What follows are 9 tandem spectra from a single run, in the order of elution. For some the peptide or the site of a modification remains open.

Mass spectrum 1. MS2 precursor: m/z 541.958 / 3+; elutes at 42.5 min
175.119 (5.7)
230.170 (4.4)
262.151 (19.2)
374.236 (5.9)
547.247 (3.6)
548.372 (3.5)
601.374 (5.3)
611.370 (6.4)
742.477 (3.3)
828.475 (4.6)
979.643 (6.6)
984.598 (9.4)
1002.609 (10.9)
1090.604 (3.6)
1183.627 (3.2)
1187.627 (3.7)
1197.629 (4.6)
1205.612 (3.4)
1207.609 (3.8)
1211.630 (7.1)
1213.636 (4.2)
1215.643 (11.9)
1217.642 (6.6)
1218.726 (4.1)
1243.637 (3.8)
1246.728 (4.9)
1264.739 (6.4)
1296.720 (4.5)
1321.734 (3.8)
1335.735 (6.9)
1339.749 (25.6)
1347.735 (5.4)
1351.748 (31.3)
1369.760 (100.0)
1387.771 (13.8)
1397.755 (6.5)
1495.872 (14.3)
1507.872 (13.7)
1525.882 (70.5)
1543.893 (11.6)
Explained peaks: 175.119 (y_1+); 262.151 (y_2+); 547.247 (y_5-H3PO4+); 979.643 (b_3+); 1215.643 (b_5-H2O+); 1264.739 (b_6-H3PO4+); 1351.748 (b_7-H3PO4+)
Likeliest peptide: [+304.2071]-K[+304.2071]LES[+79.9663]SESR (confidence 45%); else [+304.2071]-K[+304.2071]LESS[+79.9663]ESR (confidence 40%)
Too few site-determining ions to place the modification firmly.
From protein: Prelamin-A/C (Lmna, P48678)
Species: Mus musculus

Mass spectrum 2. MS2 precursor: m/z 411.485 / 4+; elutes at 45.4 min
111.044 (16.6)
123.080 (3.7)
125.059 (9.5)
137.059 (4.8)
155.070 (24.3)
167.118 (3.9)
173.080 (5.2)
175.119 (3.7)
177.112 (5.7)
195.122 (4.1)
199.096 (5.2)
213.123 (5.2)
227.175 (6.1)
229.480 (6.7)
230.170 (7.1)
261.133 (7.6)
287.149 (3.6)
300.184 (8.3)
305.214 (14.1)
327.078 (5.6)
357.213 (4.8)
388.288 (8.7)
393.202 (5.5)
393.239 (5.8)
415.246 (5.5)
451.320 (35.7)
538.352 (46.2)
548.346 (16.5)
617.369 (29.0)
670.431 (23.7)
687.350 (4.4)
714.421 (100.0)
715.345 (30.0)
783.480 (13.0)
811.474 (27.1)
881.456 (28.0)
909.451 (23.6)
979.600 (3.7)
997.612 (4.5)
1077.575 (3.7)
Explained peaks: 305.214 (whole tag); 451.320 (y_1+); 538.352 (y_2+); 548.346 (b_2+); 617.369 (b_3-H3PO4+); 687.350 (a_3+); 714.421 (b_4-H3PO4+); 715.345 (b_3+); 811.474 (b_5-H3PO4+); 881.456 (a_5+); 909.451 (b_5+); 1077.575 (y_7-H2O+)
Likeliest peptide: [+304.2071]-SRS[+79.9663]PPPVSK[+304.2071] (confidence 95%)
From protein: Serine/arginine-rich splicing factor 2 (Srsf2, Q62093)
Species: Mus musculus
Order not fixed by the main ion series: S1-R2, P6-V7

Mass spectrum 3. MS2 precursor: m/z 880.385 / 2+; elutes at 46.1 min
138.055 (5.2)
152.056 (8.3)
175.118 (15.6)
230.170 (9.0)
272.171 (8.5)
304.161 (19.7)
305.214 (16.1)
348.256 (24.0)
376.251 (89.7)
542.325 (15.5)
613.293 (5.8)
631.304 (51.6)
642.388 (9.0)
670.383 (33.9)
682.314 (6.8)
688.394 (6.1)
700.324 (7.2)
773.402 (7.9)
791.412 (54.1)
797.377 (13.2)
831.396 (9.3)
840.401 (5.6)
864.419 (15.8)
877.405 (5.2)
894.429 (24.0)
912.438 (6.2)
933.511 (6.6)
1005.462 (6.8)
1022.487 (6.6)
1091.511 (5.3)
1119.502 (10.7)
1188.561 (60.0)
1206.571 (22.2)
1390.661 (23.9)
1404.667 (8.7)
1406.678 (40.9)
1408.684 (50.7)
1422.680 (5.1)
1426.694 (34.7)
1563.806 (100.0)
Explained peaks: 175.118 (y_1+); 304.161 (y_2+); 305.214 (whole tag); 348.256 (a_1+); 376.251 (b_1+); 542.325 (b_3-H3PO4+); 613.293 (y_5-H2O+); 631.304 (y_5+); 670.383 (b_4-H3PO4+); 700.324 (y_6-H3PO4+); 797.377 (y_7-H3PO4+); 831.396 (precursor-H3PO4++); 894.429 (y_8-H3PO4+); 1022.487 (y_9-H3PO4+)
Likeliest peptide: [+304.2071]-APS[+79.9663]QPPS[+79.9663]PTEER (confidence 98%)
From protein: Gem-associated protein 5 (Gemin5, Q8BX17)
Species: Mus musculus
Order not fixed by the main ion series: P2-S7, P8-E10

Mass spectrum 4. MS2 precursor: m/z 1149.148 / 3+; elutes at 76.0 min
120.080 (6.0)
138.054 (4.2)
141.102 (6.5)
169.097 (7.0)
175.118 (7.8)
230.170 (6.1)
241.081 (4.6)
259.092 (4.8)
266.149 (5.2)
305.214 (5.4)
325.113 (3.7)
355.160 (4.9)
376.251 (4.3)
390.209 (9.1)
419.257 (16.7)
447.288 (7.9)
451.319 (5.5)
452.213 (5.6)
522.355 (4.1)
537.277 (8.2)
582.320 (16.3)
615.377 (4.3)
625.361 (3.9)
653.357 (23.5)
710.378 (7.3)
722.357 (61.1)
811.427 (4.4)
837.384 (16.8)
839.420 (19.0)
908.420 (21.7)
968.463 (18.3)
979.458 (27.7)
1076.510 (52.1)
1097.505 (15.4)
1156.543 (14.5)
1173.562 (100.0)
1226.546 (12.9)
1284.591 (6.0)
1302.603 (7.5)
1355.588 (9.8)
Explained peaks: 120.080 (Imm-F); 141.102 (int. PA-CO); 169.097 (int. PA); 175.118 (y_1+); 241.081 (int. EE-H2O); 259.092 (int. EE); 266.149 (int. PPA); 305.214 (whole tag); 355.160 (int. PAAD); 390.209 (y_4+); 419.257 (b_1+); 452.213 (int. PPAAD); 537.277 (y_5+); 582.320 (b_2+); 625.361 (a_3+); 653.357 (b_3+); 710.378 (b_4+); 722.357 (y_7+); 811.427 (a_5+); 837.384 (y_8+); 839.420 (b_5+); 908.420 (y_9+); 968.463 (b_6+); 979.458 (y_10+); 1076.510 (y_11+); 1097.505 (b_7+); 1156.543 (y_12-NH3+); 1173.562 (y_12+); 1226.546 (b_8+); 1284.591 (y_13-H2O+); 1302.603 (y_13+); 1355.588 (b_9+)
Likeliest peptide: [+304.2071]-NYAGEEEEEGS[+79.9663]GSSEGFEPPAADGQFSGAR (confidence 35%); else [+304.2071]-NYAGEEEEEGSGSS[+79.9663]EGFEPPAADGQFSGAR (confidence 35%); else [+304.2071]-NYAGEEEEEGSGS[+79.9663]SEGFEPPAADGQFSGAR (confidence 30%)
Too few site-determining ions to place the modification firmly.
From protein: Y-box-binding protein 3 (Ybx3, Q9JKB3)
Species: Mus musculus

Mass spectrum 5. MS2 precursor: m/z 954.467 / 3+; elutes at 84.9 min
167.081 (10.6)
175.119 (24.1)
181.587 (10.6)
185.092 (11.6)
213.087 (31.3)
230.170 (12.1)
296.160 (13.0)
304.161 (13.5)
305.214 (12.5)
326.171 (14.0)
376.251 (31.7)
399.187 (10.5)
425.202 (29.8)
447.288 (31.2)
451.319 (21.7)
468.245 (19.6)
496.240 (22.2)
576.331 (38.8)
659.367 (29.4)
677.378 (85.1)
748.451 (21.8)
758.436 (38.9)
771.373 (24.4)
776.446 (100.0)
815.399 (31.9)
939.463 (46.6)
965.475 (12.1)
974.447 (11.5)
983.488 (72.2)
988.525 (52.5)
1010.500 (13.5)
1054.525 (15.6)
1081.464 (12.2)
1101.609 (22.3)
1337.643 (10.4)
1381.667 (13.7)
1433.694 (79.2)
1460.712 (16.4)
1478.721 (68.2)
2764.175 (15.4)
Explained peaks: 167.081 (int. PS-H2O); 175.119 (y_1+); 185.092 (int. PS); 213.087 (int. PD); 296.160 (int. PPT); 305.214 (whole tag); 326.171 (int. PDL); 376.251 (b_1+); 399.187 (int. PTEA); 425.202 (int. PPTE); 447.288 (b_2+); 496.240 (int. PPTEA); 576.331 (b_3+); 659.367 (b_4-H2O+); 677.378 (b_4+); 748.451 (a_5+); 758.436 (b_5-H2O+); 776.446 (b_5+); 815.399 (y_8-H3PO4+); 983.488 (y_10-H3PO4+); 988.525 (b_7+); 1054.525 (y_11-H3PO4+); 1081.464 (y_10+); 1101.609 (b_8+); 1381.667 (y_14-H3PO4+); 1478.721 (y_15-H3PO4+)
Likeliest peptide: [+304.2071]-AAETVPDLPSPPTEAPAPAS[+79.9663]NTSTR (confidence 35%); else [+304.2071]-AAETVPDLPSPPTEAPAPASNTS[+79.9663]TR (confidence 25%); else [+304.2071]-AAETVPDLPSPPTEAPAPASNT[+79.9663]STR (confidence 20%); else [+304.2071]-AAETVPDLPSPPTEAPAPASNTST[+79.9663]R (confidence 20%)
Too few site-determining ions to place the modification firmly.
From protein: TOM1-like protein 2 (Tom1l2, Q5SRX1)
Species: Mus musculus

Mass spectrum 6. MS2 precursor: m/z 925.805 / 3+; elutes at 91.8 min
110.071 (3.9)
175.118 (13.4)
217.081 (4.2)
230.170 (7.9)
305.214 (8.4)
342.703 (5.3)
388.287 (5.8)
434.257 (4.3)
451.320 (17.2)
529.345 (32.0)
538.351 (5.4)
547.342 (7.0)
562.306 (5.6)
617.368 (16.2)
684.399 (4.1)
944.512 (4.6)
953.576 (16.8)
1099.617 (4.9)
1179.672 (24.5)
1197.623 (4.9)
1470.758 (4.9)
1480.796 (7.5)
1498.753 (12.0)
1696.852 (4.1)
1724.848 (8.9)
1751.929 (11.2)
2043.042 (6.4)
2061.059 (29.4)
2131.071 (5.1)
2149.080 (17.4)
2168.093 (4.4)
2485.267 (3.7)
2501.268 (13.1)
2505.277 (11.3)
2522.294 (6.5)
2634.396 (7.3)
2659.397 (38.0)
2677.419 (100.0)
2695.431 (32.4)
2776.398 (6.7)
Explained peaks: 175.118 (y_1+); 305.214 (whole tag); 529.345 (y_4+); 617.368 (b_3-H3PO4+); 953.576 (y_8+); 1179.672 (y_10+); 1197.623 (b_8-H3PO4+); 1480.796 (y_13+); 1498.753 (b_11-H3PO4+); 1724.848 (b_13-H3PO4+); 1751.929 (y_15+); 2043.042 (y_18-H2O+); 2061.059 (y_18+); 2149.080 (b_17-H3PO4+)
Likeliest peptide: [+304.2071]-SRS[+79.9663]PPDRDATEPEPLVDQLIR (confidence 70%); else [+304.2071]-S[+79.9663]RSPPDRDATEPEPLVDQLIR (confidence 20%)
Too few site-determining ions to place the modification firmly.
From protein: F-box/WD repeat-containing protein 8 (Fbxw8, Q8BIA4)
Species: Mus musculus

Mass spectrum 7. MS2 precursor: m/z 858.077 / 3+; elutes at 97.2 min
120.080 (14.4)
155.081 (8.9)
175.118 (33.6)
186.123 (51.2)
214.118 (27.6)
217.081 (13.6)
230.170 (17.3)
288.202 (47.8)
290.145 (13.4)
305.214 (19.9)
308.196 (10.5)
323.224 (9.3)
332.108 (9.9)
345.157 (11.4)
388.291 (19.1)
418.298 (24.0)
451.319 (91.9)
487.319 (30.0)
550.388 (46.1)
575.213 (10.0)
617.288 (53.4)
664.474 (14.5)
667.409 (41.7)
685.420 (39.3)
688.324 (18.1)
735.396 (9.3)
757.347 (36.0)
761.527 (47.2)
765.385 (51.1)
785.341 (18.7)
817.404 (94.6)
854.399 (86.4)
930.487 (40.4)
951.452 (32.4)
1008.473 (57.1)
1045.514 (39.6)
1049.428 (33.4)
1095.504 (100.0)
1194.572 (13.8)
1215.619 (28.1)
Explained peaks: 175.118 (y_1+); 288.202 (y_2+); 305.214 (whole tag); 418.298 (b_1+); 487.319 (b_2-H3PO4+); 575.213 (int. PSM[+15.9949]QD); 685.420 (b_4-H3PO4+); 765.385 (b_4-H2O+); 817.404 (y_7+); 930.487 (y_8+); 1045.514 (y_9+); 1215.619 (y_11+)
Likeliest peptide: [+304.2071]-LS[+79.9663]PTPSM[+15.9949]QDGLDLPSETDLR (confidence 90%)
From protein: Cyclin-L1 (Ccnl1, Q52KE7)
Species: Mus musculus
Order not fixed by the main ion series: S2-D9, G10-L11, P14-D18

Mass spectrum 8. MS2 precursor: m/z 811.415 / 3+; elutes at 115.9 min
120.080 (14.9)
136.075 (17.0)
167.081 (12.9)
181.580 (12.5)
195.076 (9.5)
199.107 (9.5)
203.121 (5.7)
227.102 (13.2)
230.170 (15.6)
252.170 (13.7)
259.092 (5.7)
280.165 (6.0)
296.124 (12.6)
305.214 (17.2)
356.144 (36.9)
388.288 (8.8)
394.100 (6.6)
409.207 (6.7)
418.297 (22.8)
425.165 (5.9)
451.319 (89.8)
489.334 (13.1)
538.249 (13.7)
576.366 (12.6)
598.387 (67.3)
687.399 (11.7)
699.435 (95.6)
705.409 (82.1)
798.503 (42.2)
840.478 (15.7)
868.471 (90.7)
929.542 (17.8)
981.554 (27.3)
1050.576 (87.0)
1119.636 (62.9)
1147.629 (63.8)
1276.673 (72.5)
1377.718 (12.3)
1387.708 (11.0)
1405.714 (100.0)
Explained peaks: 120.080 (Imm-F); 136.075 (Imm-Y); 199.107 (int. PE-CO); 227.102 (int. PE); 259.092 (int. EE); 305.214 (whole tag); 356.144 (int. PEE); 394.100 (int. S[+79.9663]PE); 418.297 (b_1+); 451.319 (y_1+); 489.334 (b_2+); 576.366 (b_3+); 598.387 (y_2+); 687.399 (b_4-H2O+); 699.435 (y_3+); 705.409 (b_4+); 798.503 (y_4+); 840.478 (a_5+); 868.471 (b_5+); 929.542 (y_5+); 981.554 (b_6+); 1050.576 (b_7-H3PO4+); 1147.629 (b_8-H3PO4+); 1276.673 (b_9-H3PO4+); 1405.714 (b_10-H3PO4+)
Likeliest peptide: [+304.2071]-LASEYLS[+79.9663]PEEMVTFK[+304.2071] (confidence 99%)
From protein: U4/U6.U5 tri-snRNP-associated protein 1 (Sart1, Q9Z315)
Species: Mus musculus
Order not fixed by the main ion series: S7-E10

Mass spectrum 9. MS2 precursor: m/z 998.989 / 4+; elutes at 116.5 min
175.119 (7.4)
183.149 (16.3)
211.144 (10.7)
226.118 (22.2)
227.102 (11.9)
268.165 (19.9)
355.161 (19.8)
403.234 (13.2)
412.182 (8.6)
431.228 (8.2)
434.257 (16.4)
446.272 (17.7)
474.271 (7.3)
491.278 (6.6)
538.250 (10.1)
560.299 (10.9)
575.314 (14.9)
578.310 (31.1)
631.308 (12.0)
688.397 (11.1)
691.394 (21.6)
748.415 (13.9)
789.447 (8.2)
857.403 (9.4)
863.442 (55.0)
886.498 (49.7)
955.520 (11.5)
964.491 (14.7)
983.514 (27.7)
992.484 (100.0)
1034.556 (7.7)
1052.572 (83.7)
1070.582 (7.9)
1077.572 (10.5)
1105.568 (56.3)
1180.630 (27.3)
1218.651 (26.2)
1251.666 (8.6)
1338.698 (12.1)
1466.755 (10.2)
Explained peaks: 175.119 (y_1+); 183.149 (int. LP-CO); 211.144 (int. LP); 226.118 (int. PQ); 227.102 (int. EP); 268.165 (int. PLG); 355.161 (int. EPQ); 412.182 (int. PQEG); 431.228 (int. PLGY); 434.257 (b_1+); 446.272 (y_4+); 491.278 (b_2+); 560.299 (b_3-H2O+); 575.314 (y_5+); 578.310 (b_3+); 631.308 (int. PLGYAE); 688.397 (y_6+); 691.394 (b_4+); 748.415 (b_5+); 789.447 (y_7+); 863.442 (b_6+); 886.498 (y_8+); 955.520 (y_9-H3PO4+); 964.491 (a_7+); 992.484 (b_7+); 1052.572 (y_10-H3PO4+); 1077.572 (a_8+); 1105.568 (b_8+); 1180.630 (y_12-H3PO4+); 1218.651 (b_9+); 1251.666 (y_13-H3PO4+); 1338.698 (y_14-H3PO4+); 1466.755 (y_16-H3PO4+)
Likeliest peptide: [+304.2071]-EGSLGDELLPLGYAEPEPQEGASAGAPS[+79.9663]PTLELASR (confidence 99%)
From protein: BTB/POZ domain-containing protein KCTD12 (Kctd12, Q6WVG3)
Species: Mus musculus
Order not fixed by the main ion series: P10-S28, L33-S35

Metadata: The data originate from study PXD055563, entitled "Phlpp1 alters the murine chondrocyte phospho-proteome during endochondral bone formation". Source organism: Mus musculus. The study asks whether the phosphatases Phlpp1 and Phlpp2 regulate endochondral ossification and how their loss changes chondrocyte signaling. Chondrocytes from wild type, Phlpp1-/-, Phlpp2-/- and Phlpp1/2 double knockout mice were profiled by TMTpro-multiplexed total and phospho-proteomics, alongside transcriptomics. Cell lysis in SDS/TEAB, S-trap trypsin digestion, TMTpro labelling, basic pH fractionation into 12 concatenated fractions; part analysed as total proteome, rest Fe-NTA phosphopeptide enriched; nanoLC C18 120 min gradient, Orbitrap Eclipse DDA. Experimental condition: material: chondrocytes; extract: phosphopeptide enriched (Fe-NTA); fraction: 12. Cleaved with trypsin.